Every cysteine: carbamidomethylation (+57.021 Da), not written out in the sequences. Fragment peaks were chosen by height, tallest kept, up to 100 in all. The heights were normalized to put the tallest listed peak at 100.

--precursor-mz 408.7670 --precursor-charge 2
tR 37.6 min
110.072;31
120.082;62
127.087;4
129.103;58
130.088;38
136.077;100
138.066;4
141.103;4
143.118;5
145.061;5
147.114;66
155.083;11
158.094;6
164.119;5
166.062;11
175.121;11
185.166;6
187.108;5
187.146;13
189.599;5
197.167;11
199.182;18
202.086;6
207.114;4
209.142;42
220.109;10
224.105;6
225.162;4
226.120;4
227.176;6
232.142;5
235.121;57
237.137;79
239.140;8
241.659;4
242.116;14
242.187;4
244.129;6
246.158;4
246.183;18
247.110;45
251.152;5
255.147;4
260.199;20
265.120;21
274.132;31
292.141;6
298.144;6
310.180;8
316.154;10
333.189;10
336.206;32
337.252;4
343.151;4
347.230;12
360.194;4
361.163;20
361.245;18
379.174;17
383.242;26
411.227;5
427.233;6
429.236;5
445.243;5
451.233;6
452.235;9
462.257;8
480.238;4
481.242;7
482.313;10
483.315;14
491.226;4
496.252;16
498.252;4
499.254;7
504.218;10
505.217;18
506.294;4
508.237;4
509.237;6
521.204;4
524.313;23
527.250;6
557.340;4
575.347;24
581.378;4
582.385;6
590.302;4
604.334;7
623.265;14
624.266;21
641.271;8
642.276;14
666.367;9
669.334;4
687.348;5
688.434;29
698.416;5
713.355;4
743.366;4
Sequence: KLLDSLK, probability 99%
Modified residues: none; Molecular formula: C37H69N9O11; Theoretical neutral mass: 815.5117 Da; Precursor error: +9.5 ppm; Share of listed intensity explained: 21%; Backbone bonds with an ion: 6 of 6; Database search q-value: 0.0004; Protein match: Chromodomain-helicase-DNA-binding protein 8 (CHD8, Q9HCK8); Residues: 959-965; Taxon: Homo sapiens
Fragment annotation:
- 129.103: y(1)-H2O
- 130.088: y(1)-NH3
- 147.114: y(1)
- 225.162: b(2)-NH3
- 242.187: b(2)
- 260.199: y(2)
- 336.206: y(6)-NH3++
- 347.230: y(3)
- 462.257: y(4)
- 557.340: b(5)
- 575.347: y(5)
- 688.434: y(6)
Likely also present: HPGSFDVVHVK [z=3] - b(2) 235.121, y(2) 246.183, b(3) 292.141, b(4) 379.174, y(3) 383.242, y(4) 482.313, b(6) 641.271

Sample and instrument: The sample was digested using trypsin. Acquisition details: instrument Orbitrap Fusion Lumos, fragmentation HCD.